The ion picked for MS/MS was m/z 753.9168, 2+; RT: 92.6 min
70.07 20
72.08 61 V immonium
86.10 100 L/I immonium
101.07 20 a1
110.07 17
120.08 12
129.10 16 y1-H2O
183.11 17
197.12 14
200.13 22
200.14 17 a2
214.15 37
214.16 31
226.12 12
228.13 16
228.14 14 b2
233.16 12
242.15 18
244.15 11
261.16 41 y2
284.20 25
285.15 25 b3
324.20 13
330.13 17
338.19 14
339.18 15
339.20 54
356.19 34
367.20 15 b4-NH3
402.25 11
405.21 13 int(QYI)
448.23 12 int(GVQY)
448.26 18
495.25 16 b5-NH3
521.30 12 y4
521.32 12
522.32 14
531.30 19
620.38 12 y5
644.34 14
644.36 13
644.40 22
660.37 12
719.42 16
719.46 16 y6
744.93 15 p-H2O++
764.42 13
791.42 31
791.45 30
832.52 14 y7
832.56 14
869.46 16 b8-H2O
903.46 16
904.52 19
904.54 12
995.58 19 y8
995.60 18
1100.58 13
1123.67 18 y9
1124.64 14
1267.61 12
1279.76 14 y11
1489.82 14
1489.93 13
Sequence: QVGVQYIVVFLNK
Estimated probability: 99%
Modifications: none; Error: -27.6 ppm; Matched intensity: 38%

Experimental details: The study characterizes membrane vesicles shed by Lactobacillus species and compares the protein content of purified vesicles with that of the producing cell pellets. Vesicles and pellets were harvested at 60 h from anaerobic MRS cultures in biological triplicate and analysed by shotgun proteomics. Conditions of this sample: organism: Lactobacillus reuteri; strain: ATCC 23272; material: cell pellet; time: 60 h growth; medium: MRS broth, anaerobic. Digestion enzyme: trypsin. Instrument: TripleTOF 5600.